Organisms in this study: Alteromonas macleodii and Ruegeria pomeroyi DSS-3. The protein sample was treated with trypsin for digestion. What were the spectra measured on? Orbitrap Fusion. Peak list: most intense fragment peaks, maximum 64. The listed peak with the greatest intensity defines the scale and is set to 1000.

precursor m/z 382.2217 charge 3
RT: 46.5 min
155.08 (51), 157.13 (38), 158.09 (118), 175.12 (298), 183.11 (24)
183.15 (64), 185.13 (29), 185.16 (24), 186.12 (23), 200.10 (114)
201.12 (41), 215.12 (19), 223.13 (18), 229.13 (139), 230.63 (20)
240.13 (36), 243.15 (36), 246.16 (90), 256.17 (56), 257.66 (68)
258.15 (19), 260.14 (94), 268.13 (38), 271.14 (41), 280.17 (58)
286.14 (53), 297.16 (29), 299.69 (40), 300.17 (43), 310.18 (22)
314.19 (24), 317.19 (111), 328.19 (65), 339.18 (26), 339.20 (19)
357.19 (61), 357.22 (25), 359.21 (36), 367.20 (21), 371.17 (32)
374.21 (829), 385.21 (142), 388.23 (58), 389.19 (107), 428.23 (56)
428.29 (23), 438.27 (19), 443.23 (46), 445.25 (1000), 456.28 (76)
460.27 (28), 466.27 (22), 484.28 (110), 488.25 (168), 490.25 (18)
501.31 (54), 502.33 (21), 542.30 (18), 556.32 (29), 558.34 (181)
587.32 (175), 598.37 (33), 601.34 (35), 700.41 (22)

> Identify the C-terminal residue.
R (arginine).

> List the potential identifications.
MKEVVIAGAAR
Estimated probability: 99%
Other candidates: nothing close

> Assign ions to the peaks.
157.13 -> internal IA-CO, 158.09 -> y1-NH3, 175.12 -> y1, 185.13 -> internal IA, 200.10 -> internal AGA, 223.13 -> y5^2+, 229.13 -> y2-NH3, 240.13 -> internal KE-H2O, 246.16 -> y2, 258.15 -> internal KE, 260.14 -> b2, 271.14 -> internal AGAA, 300.17 -> y3-NH3, 310.18 -> internal EVV-H2O, 317.19 -> y3, 328.19 -> internal EVV, 357.19 -> y4-NH3, 371.17 -> b3-H2O, 374.21 -> y4, 389.19 -> b3, 428.23 -> y5-NH3, 445.25 -> y5, 456.28 -> internal KEVV, 488.25 -> b4, 558.34 -> y6, 587.32 -> b5, 700.41 -> b6